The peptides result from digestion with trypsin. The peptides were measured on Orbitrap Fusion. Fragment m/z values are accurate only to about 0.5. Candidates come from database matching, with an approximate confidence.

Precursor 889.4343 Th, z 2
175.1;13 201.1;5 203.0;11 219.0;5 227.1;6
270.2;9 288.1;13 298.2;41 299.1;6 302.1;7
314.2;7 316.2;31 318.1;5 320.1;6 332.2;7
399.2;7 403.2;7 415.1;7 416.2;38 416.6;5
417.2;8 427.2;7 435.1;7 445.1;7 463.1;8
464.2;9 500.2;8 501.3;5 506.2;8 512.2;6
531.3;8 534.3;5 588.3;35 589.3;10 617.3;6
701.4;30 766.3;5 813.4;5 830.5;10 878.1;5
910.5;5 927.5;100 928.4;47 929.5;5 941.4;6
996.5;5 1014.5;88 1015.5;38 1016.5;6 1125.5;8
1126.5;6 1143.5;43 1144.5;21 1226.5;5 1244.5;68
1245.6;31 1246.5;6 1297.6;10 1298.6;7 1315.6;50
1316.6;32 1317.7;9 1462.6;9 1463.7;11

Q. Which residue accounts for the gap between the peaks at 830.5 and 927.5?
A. The two peaks differ by 97.0; this matches proline (P), residue mass 97.1.

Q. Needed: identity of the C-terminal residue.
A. Arginine (R).

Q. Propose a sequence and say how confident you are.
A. DSLFATESPEIGDQIR, 99%

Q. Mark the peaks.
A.
y1+ or a2+: 175.1
b2+: 203.0
y2-H2O+: 270.2
y2+ or a3+: 288.1
b3-H2O+: 298.2
b3+: 316.2
y3-NH3+: 399.2
y3+: 416.2
a4+: 435.1
b4-H2O+: 445.1
b4+: 463.1
y8++: 464.2
a5+: 506.2
y4+: 531.3
b5+: 534.3
y5+: 588.3
y5+ isotope: 589.3
b6-H2O+: 617.3
y6+: 701.4
y7-NH3+: 813.4
y7+: 830.5
y8-NH3+: 910.5
y8+: 927.5
y8+ isotope: 928.4
y9-H2O+: 996.5
y9+: 1014.5
y9+ isotope: 1015.5
y10-H2O+: 1125.5
y10+: 1143.5
y10+ isotope: 1144.5
y11-H2O+: 1226.5
y11+: 1244.5
y11+ isotope: 1245.6
y12-H2O+: 1297.6
y12+: 1315.6
y12+ isotope: 1316.6
y13+: 1462.6

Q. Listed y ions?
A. y3, y4, y5, y6, y7, y8, y9, y10, y11, y12 and y13.

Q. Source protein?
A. Glucokinase (glk, Q117X6), residues 219 to 234.

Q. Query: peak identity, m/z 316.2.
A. m/z: 316.2 | Ion: b3+ | Description: the first 3 residues (DSL), charge 1+